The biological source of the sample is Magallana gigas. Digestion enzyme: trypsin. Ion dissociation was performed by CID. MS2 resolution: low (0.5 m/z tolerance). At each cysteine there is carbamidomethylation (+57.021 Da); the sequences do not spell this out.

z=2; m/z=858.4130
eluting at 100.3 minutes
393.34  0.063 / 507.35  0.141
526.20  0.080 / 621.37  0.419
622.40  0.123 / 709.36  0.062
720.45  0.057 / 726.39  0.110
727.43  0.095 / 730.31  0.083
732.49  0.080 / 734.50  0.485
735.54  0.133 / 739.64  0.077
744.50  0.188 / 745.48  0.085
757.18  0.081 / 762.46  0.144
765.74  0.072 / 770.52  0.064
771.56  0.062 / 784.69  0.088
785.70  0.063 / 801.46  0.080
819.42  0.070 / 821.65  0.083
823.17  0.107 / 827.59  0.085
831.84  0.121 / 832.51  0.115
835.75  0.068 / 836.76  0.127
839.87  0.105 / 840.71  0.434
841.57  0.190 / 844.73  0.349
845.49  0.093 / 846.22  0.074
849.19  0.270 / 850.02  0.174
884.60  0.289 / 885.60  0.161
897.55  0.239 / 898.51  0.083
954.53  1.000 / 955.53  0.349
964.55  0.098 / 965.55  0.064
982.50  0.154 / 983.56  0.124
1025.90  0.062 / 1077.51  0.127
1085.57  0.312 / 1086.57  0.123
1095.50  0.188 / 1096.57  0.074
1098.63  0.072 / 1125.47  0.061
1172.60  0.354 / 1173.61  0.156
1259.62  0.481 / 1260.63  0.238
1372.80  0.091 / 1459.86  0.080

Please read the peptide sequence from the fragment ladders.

The 2+ precursor ion, m/z 858.4130, has neutral mass 1714.811 Da.

y ions: C-terminus first, starting mass water plus a proton (19.018):
y? 393.34: +374.32 = residues left unassigned
y? 507.35: +114.01 = N
y? 621.37: +114.02 = N
y? 734.50: +113.13 = L/I
y? 897.55: +163.05 = Y
y? 954.53: +56.98 = G
y? 1085.57: +131.04 = M
y? 1172.60: +87.03 = S
y? 1259.62: +87.02 = S
y? 1372.80: +113.18 = L/I
y? 1459.86: +87.06 = S
Last y -> MH+ (whole peptide): 255.96 = a gap consistent with K/Q + K/Q

b ladder, starting at 1.007 for a proton, read from the N-terminus:
b? 762.46: +761.45 = residues left unassigned
b? 819.42: +56.96 = G
b? 982.50: +163.08 = Y
b? 1095.50: +113.00 = L/I

So far the sequence reads [255.96]SLSSMGYLNN[374.32], with masses in place of the unread parts. Read L as L or I.

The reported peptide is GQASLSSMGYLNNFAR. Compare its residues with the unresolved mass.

GQA accounts for the 255.96 gap (calc. 256.117).
FAR accounts for the 374.32 gap (calc. 374.207).
The peptide's calculated mass is 1714.810 Da.

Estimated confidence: very high, 99%
Peak labels: 954.53 (y8) | 734.50 (y6) | 1259.62 (y11) | 621.37 (y5) | 1172.60 (y10) | 955.53 (y8 iso1) | 1085.57 (y9) | 897.55 (y7) | 1260.63 (y11 iso1) | 1095.50 (b11) | 1173.61 (y10 iso1) | 982.50 (b10) | 762.46 (b8) | 507.35 (y4) | 735.54 (y6 iso1) | 1077.51 (b11-H2O) | 622.40 (y5 iso1) | 1086.57 (y9 iso1) | 964.55 (b10-H2O) | 1372.80 (y12) | 898.51 (y7 iso1) | 730.31 (y13++) | 801.46 (b9-H2O) | 526.20 (b6-H2O) | 1459.86 (y13) | 1096.57 (b11 iso1) | 819.42 (b9) | 393.34 (y3)